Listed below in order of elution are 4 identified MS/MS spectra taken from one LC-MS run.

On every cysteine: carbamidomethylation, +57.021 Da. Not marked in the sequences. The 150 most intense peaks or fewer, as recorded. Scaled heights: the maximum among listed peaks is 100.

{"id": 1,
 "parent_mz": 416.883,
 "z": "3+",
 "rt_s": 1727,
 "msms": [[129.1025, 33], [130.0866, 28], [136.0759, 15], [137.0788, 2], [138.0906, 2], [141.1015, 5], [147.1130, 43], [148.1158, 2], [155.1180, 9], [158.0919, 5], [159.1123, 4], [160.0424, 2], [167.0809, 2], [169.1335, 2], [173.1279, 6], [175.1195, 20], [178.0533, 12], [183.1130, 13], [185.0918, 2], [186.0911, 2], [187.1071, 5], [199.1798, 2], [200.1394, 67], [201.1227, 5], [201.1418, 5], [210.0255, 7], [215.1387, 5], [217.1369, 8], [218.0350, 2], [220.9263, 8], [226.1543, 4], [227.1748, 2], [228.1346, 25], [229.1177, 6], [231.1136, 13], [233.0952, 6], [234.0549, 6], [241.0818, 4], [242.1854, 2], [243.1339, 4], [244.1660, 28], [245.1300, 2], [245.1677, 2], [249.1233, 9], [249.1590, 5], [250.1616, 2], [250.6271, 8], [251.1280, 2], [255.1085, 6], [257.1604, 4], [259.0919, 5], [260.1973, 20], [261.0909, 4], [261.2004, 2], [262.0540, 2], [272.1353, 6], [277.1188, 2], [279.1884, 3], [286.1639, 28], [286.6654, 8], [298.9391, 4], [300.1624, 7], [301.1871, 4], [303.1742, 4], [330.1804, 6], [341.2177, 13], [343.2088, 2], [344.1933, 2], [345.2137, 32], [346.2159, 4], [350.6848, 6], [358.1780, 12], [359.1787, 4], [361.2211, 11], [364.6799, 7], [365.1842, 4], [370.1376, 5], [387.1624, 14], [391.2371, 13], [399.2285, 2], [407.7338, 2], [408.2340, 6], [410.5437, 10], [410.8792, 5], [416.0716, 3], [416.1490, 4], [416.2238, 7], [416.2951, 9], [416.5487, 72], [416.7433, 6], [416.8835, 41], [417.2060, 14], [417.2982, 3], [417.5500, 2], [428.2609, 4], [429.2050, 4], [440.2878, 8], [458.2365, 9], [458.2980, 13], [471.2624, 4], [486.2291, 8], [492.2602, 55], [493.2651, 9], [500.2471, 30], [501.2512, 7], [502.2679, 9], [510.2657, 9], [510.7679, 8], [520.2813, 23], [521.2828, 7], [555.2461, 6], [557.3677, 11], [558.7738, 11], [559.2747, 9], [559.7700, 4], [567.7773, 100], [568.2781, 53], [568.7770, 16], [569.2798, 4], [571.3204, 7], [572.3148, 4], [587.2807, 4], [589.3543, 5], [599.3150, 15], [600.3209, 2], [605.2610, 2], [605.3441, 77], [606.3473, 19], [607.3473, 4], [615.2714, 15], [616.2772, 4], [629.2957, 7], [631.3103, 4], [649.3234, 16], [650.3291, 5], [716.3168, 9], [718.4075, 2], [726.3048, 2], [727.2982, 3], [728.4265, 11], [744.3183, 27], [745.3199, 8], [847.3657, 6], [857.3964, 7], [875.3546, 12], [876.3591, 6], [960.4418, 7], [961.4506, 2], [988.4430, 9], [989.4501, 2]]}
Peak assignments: 147.1130 = y1, 260.1973 = y2, 391.2371 = y3, 520.2813 = y4, 649.3234 = y5, 510.2657 = y8++, 567.7773 = y9++, 229.1177 = b2, 500.2471 = b4, 250.6271 = b4++, 599.3150 = b5, 300.1624 = b5++, 364.6799 = b6++, 857.3964 = b7, 429.2050 = b7++, 988.4430 = b8, 129.1025 = y1-H2O, 130.0866 = y1-NH3, 242.1854 = y2-H2O, 502.2679 = y4-H2O, 631.3103 = y5-H2O, 558.7738 = y9-H2O++, 201.1227 = a2, 571.3204 = a5, 960.4418 = a8, 410.5437 = parent-H2O+++, 416.5487 = parent+++, 387.1624 = internal DRD, 486.2291 = internal DRDV, 148.1158 = y1 isotope, 251.1280 = b4++ isotope, 261.2004 = y2 isotope, 365.1842 = b6++ isotope, 410.8792 = parent-H2O+++ isotope, 416.8835 = parent+++ isotope, 501.2512 = b4 isotope, 510.7679 = y8++ isotope, 521.2828 = y4 isotope, 559.2747 = y9-H2O++ isotope, 568.2781 = y9++ isotope, 568.7770 = y9++ 2nd isotope, 569.2798 = y9++ 3rd isotope, 600.3209 = b5 isotope, 650.3291 = y5 isotope, 961.4506 = a8 isotope, 989.4501 = b8 isotope
Possible identities: {"IDRDVEEMLK via the M+1 peak": "high"}
Molecular formula: C52H90N14O19S
Explained intensity: 43%

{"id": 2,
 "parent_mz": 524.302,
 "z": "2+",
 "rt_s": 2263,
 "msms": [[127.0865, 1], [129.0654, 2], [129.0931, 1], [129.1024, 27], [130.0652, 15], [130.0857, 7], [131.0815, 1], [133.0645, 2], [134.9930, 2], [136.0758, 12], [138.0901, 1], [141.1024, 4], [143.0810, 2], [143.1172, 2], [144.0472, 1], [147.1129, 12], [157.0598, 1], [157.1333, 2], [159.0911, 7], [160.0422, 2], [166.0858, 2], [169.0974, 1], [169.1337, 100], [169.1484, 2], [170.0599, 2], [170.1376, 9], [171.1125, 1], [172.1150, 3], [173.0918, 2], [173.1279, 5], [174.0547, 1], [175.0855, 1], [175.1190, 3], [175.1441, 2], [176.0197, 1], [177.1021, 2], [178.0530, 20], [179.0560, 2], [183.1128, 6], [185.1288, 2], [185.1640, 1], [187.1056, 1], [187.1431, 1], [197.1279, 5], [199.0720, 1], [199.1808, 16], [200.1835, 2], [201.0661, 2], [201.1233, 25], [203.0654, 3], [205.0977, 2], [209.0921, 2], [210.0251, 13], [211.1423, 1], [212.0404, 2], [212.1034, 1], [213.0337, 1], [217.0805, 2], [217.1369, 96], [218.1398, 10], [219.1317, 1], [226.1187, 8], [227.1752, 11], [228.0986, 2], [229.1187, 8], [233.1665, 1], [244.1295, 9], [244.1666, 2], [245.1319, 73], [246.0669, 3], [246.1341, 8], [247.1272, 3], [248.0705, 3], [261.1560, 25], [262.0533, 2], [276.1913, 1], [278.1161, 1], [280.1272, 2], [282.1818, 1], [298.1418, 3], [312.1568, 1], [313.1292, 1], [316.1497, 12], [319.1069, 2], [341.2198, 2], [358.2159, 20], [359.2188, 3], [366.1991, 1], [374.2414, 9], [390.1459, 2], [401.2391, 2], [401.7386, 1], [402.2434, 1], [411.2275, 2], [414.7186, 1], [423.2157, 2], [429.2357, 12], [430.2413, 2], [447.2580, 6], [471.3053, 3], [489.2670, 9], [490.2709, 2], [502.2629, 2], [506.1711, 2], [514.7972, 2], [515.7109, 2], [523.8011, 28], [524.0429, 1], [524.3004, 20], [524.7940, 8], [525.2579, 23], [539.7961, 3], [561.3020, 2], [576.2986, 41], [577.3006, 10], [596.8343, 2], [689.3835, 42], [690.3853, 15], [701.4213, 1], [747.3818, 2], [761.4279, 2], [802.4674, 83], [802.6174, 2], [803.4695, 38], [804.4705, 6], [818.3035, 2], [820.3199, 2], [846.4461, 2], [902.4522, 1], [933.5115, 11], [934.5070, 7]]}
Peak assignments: 147.1129 = y1, 261.1560 = y2, 374.2414 = y3, 489.2670 = y4, 576.2986 = y5, 689.3835 = y6, 802.4674 = y7, 933.5115 = y8, 245.1319 = b2, 358.2159 = b3, 471.3053 = b4, 129.1024 = y1-H2O, 130.0857 = y1-NH3, 244.1295 = y2-NH3, 217.1369 = a2, 514.7972 = parent-H2O++, 523.8011 = parent++, 173.1279 = internal LS-CO, 183.1128 = internal LS-H2O, 199.1808 = internal LL-CO, 201.1233 = internal LS, 203.0654 = internal SD, 227.1752 = internal LL, 229.1187 = internal DI, 298.1418 = internal LSD-H2O, 316.1497 = internal LSD, 429.2357 = internal LLSD, 200.1835 = internal LL-CO isotope, 218.1398 = a2 isotope, 246.1341 = b2 isotope, 359.2188 = b3 isotope, 430.2413 = internal LLSD isotope, 490.2709 = y4 isotope, 524.3004 = parent++ isotope, 577.3006 = y5 isotope, 690.3853 = y6 isotope, 803.4695 = y7 isotope, 804.4705 = y7 2nd isotope, 934.5070 = y8 isotope
Possible identities: {"LMLLSDINK via the M+1 peak": "high"}
Molecular formula: C46H83N11O14S
Explained intensity: 66%

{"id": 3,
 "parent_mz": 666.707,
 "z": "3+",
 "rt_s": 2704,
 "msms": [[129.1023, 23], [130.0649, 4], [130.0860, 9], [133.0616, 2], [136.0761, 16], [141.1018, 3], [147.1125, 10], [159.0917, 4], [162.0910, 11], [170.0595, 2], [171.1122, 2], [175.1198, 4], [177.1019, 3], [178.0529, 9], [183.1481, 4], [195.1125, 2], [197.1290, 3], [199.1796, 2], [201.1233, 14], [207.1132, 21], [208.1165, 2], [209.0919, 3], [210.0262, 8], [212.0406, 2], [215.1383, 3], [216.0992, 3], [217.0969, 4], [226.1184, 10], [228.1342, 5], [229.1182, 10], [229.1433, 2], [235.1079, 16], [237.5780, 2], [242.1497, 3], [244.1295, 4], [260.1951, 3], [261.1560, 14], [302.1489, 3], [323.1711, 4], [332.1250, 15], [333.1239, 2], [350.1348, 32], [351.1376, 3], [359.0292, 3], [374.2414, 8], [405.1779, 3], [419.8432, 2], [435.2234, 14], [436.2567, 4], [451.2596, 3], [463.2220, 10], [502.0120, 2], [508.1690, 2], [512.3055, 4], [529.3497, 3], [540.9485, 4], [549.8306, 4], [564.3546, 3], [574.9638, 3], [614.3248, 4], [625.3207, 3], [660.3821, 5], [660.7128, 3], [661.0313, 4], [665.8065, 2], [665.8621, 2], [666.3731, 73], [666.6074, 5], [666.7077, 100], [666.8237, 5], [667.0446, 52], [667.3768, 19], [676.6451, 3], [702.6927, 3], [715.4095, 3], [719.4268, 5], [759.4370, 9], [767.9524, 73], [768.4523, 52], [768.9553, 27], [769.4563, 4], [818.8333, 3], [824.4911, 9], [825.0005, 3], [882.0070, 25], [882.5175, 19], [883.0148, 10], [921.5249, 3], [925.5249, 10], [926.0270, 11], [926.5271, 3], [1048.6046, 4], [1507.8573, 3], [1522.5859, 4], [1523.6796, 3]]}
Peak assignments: 147.1125 = y1, 261.1560 = y2, 374.2414 = y3, 719.4268 = y12++, 767.9524 = y13++, 824.4911 = y14++, 882.0070 = y15++, 925.5249 = y16++, 235.1079 = b2, 350.1348 = b3, 463.2220 = b4, 129.1023 = y1-H2O, 130.0860 = y1-NH3, 244.1295 = y2-NH3, 759.4370 = y13-NH3++, 217.0969 = b2-H2O, 332.1250 = b3-H2O, 207.1132 = a2, 435.2234 = a4, 666.3731 = parent+++, 195.1125 = internal PP, 201.1233 = internal DL-CO, 226.1184 = internal PQ, 228.1342 = internal LN, 229.1182 = internal DL, 242.1497 = internal QL, 323.1711 = internal PPQ, 436.2567 = internal LPPQ, 564.3546 = internal PPQLK, 208.1165 = a2 isotope, 351.1376 = b3 isotope, 666.7077 = parent+++ isotope, 667.0446 = parent+++ 2nd isotope, 667.3768 = parent+++ 3rd isotope, 768.4523 = y13++ isotope, 768.9553 = y13++ 2nd isotope, 769.4563 = y13++ 3rd isotope, 926.0270 = y16++ isotope, 926.5271 = y16++ 2nd isotope
Possible identities: {"FSDLPPQLKNELQILNK via the M+1 peak": "high"}
Molecular formula: C91H149N23O27
Explained intensity: 76%

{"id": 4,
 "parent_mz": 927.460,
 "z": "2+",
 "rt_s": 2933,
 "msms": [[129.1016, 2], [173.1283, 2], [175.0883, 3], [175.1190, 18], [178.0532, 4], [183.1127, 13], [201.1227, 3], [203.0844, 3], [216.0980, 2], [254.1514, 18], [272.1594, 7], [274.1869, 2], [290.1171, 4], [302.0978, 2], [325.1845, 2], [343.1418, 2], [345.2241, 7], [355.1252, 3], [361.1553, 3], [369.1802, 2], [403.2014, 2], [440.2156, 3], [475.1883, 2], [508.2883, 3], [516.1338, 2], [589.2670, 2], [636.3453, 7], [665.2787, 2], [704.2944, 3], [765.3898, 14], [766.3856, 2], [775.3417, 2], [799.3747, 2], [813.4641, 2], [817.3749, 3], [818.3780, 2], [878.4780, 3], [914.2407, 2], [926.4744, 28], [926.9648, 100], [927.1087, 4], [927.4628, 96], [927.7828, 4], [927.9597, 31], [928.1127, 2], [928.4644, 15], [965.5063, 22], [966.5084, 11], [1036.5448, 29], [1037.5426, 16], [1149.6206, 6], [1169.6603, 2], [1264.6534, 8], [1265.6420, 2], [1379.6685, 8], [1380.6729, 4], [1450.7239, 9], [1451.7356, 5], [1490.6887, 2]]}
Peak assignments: 175.1190 = y1, 274.1869 = y2, 345.2241 = y3, 508.2883 = y4, 636.3453 = y5, 765.3898 = y6, 878.4780 = y7, 965.5063 = y8, 1036.5448 = y9, 1149.6206 = y10, 1264.6534 = y11, 1379.6685 = y12, 1450.7239 = y13, 201.1227 = b2, 272.1594 = b3, 403.2014 = b4, 589.2670 = b6, 704.2944 = b7, 817.3749 = b8, 183.1127 = b2-H2O, 254.1514 = b3-H2O, 799.3747 = b8-H2O, 1490.6887 = b14-H2O, 173.1283 = a2, 926.9648 = parent++, 175.0883 = internal AM-CO, 203.0844 = internal AM, 290.1171 = internal SAM, 302.0978 = internal ADD, 361.1553 = internal SAMA, 818.3780 = b8 isotope, 927.4628 = parent++ isotope, 927.9597 = parent++ 2nd isotope, 928.4644 = parent++ 3rd isotope, 966.5084 = y8 isotope, 1037.5426 = y9 isotope, 1380.6729 = y12 isotope, 1451.7356 = y13 isotope
Possible identities: {"ISAMADDIASIEQYAVR via the M+1 peak": "high"}
Molecular formula: C79H129N21O28S
Explained intensity: 87%

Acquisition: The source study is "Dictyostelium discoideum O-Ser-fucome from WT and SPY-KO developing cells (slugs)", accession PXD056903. The sample analysed here came from Dictyostelium discoideum. O-fucosylated proteins of Dictyostelium discoideum slugs were captured by immunoprecipitation with anti-O-Ser-fucose antibodies. Wild-type AX3 was compared with a spy knockout lacking the O-fucosyltransferase, using three biological replicates with three technical replicates each. Sample conditions: strain: AX3; genotype: wild type; treatment: immunoprecipitation with anti-O-Ser-fucose antibody; extract: anti-FOS immunoprecipitate. The sample was digested using trypsin. The instrument in this experiment was Q Exactive Plus; ions were fragmented by HCD.